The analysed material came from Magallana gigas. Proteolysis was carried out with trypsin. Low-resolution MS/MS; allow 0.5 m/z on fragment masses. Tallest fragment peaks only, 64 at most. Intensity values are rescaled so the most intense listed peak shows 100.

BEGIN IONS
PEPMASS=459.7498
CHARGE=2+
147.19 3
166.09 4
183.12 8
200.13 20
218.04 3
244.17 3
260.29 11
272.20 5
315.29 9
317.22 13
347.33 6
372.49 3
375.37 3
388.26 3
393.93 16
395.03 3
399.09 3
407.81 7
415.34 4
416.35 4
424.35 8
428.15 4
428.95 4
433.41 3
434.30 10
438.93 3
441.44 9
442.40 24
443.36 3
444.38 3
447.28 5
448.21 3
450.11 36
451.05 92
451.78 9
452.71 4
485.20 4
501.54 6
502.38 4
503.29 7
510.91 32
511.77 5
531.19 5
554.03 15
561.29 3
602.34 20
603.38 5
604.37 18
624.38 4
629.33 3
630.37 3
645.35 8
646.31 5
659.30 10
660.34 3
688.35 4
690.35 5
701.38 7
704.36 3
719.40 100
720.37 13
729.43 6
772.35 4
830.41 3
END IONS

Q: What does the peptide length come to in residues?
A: It contains 9 residues.

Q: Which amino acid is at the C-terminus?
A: The residue is lysine (K).

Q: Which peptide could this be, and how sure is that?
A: AQDGLSSIK (confidence 0.99)

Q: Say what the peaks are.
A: y1 at 147.19 | b2-17 at 183.12 | b2 at 200.13 | y2 at 260.29 | b3 at 315.29 | y3 at 347.33 | y4-18 at 416.35 | y4 at 434.30 | precursor-18(2+) at 451.05 | b5 at 485.20 | y6 at 604.37 | b7 at 659.30 | b7 isotope at 660.34 | y7-18 at 701.38 | y7 at 719.40 | y7 isotope at 720.37 | b8 at 772.35 | y8-17 at 830.41

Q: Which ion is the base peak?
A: m/z 719.40 corresponds to y7, i.e. the last 7 residues (DGLSSIK), charge 1+.